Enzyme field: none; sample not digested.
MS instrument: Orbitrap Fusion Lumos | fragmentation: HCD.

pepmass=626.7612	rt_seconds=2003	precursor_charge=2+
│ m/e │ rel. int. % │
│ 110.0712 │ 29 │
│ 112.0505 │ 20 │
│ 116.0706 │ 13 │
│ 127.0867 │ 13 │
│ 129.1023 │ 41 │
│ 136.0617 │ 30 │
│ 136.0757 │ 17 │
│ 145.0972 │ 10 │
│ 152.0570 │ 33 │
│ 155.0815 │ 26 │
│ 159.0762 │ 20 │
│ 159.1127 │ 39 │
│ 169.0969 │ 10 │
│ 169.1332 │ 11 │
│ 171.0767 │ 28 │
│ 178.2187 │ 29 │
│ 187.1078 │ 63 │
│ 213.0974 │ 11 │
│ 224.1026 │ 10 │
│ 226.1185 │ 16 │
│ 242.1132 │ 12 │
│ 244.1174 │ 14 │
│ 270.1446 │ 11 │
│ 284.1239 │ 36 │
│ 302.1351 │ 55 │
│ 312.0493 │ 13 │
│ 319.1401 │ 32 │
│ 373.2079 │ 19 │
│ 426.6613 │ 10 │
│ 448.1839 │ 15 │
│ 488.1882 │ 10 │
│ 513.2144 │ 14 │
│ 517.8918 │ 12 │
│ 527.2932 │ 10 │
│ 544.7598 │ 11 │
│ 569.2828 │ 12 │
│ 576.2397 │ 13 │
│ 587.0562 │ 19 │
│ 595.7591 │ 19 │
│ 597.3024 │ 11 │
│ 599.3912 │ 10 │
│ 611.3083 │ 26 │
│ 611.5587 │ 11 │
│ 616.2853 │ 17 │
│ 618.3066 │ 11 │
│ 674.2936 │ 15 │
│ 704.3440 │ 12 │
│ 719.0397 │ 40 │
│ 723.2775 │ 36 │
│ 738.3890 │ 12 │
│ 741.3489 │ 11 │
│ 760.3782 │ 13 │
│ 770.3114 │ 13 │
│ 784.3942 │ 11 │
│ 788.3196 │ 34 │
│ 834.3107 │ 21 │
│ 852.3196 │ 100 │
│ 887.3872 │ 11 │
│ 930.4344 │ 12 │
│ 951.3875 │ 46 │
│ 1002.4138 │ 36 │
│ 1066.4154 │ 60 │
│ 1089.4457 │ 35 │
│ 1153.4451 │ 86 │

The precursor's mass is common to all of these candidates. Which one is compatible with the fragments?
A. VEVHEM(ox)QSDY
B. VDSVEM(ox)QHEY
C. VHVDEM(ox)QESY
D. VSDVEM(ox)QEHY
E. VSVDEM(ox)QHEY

Final answer: D, VSDVEM(ox)QEHY.

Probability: 99%
Peak labels:
y6+ 852.3196
y9+ 1153.4451
b2+ 187.1078
y8+ 1066.4154
b3+ 302.1351
y7+ 951.3875
a2+ 159.1127
b3-H2O+ 284.1239
y8-CH4SO+ 1002.4138
y5+ 723.2775
y9-CH4SO+ 1089.4457
b7-NH3+ 788.3196
y2+ 319.1401
imm. H 110.0712
y6-H2O+ 834.3107
imm. Y 136.0757
y3+ 448.1839
y4+ 576.2397
y7-CH4SO+ 887.3872
b2-H2O+ 169.0969
y6++ 426.6613